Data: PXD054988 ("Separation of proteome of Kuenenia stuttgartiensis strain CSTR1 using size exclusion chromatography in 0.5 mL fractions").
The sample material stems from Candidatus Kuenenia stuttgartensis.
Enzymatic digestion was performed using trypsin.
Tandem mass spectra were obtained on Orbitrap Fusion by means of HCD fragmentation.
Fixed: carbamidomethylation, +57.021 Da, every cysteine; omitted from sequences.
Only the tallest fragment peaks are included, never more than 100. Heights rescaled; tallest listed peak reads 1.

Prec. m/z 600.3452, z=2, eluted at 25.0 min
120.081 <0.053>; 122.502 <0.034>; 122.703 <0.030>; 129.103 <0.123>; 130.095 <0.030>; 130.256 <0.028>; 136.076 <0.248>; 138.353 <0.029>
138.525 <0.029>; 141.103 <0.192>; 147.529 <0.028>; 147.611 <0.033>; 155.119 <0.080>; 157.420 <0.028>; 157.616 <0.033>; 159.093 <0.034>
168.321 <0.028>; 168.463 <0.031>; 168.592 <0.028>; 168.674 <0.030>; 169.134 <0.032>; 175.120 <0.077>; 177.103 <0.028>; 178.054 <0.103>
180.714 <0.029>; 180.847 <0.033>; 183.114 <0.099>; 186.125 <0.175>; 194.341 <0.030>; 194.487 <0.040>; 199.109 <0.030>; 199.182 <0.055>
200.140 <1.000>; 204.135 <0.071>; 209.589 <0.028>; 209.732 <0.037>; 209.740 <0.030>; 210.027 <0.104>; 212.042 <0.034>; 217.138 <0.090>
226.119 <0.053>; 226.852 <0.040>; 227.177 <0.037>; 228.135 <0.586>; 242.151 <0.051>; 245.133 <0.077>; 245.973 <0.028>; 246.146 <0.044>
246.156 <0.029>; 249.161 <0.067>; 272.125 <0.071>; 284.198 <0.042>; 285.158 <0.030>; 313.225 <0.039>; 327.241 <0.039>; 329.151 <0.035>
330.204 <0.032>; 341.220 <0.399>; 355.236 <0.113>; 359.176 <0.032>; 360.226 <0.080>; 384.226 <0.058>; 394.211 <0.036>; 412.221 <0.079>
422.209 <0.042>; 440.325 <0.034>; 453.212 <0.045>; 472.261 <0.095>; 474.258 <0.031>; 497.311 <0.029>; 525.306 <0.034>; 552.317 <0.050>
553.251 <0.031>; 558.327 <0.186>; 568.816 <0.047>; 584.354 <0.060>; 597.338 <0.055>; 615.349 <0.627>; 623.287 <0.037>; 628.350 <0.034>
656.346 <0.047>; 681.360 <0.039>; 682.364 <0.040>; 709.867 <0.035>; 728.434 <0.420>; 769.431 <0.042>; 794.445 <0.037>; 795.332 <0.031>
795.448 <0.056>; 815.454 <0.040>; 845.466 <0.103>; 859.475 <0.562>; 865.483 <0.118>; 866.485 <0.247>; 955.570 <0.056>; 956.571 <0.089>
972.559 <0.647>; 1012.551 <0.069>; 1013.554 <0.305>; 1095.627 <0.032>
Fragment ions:
129.103: y1-H2O+
186.125: y2-H2O+
199.109: internal PT
199.182: internal II-CO
200.140: a2+
204.135: y2+
217.138: internal IM-CO
227.177: internal II
228.135: b2+
245.133: internal IM
313.225: a3+
341.220: b3+
360.226: y4+
412.221: internal PTGVG
472.261: b4+
558.327: y6+
597.338: y7-H2O+
615.349: y7+
728.434: y8+
859.475: y9+
972.559: y10+
Suggested sequence: NIIMIGPTGVGK
How sure: very strong, 99%
Other possibilities: none close
Modifications: none
Theoretical neutral mass: 1198.6744 Da
Precursor error: +1.2 ppm
Explained intensity: 55%
Cleavages seen: 7 of 11
Source protein: ATP-dependent protease ATPase subunit HslU (hslU, Q1PX11)
Location: 54-65
Organism: Kuenenia stuttgartiensis
Residues the ladder does not order: N1-I2, P7-T8, G9-V10, G11-K12